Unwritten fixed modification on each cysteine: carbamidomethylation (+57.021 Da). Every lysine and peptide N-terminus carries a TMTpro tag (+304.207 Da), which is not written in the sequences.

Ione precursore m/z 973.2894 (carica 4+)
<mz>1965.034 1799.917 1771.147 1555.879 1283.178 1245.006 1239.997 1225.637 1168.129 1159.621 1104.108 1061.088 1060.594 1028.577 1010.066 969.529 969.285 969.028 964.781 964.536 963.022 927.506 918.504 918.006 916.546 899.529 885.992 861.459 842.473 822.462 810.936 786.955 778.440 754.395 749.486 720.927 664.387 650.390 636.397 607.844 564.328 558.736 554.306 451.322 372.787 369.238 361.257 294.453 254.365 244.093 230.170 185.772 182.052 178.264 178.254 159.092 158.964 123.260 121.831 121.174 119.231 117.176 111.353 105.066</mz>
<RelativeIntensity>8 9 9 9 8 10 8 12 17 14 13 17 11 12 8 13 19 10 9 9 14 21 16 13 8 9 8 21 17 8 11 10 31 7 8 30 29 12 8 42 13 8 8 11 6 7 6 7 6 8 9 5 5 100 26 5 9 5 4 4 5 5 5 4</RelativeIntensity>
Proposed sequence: IRVENPNSLLDQSTALLTLWVDREGENAK
Est. probability: 99%
PTMs: only the fixed ones | Chemical formula: C158[13C]14H283N43[15N]4O54 | Precursor error: +2.3 ppm | Intensity explained: 61% | Neutral mass: 3889.128 Da
Identified fragments: y1 = 451.322; y3 = 636.397; y5 = 822.462; y7^2 = 554.306; y10^2 = 754.395; y11^2 = 810.936; y12^2 = 861.459; y13^2 = 918.006; y15^2 = 1010.066; y16^2 = 1060.594; y17^2 = 1104.108; y18^2 = 1168.129; y19^2 = 1225.637; b5 = 916.546; b7^2 = 564.328; b8^2 = 607.844; b9^2 = 664.387; b10^2 = 720.927; b11 = 1555.879; b11^2 = 778.440; b12^2 = 842.473; b13^2 = 885.992; b16^2 = 1028.577; y18-NH3^2 = 1159.621; b5-NH3 = 899.529; b14-H2O^2 = 927.506; b15-H2O^2 = 963.022; parent-NH3^4 = 969.028; internal EN = 244.093; imm. W = 159.092; y13^2 iso1 = 918.504; parent-NH3^4 iso1 = 969.285; parent-NH3^4 iso2 = 969.529; y16^2 iso1 = 1061.088

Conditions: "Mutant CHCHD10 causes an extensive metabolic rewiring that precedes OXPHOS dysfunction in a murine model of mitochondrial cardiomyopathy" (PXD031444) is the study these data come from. This one is from Mus musculus. The sample: material: heart. The sample was digested using trypsin. The instrument in this experiment was Orbitrap Fusion Lumos; ions were fragmented by HCD.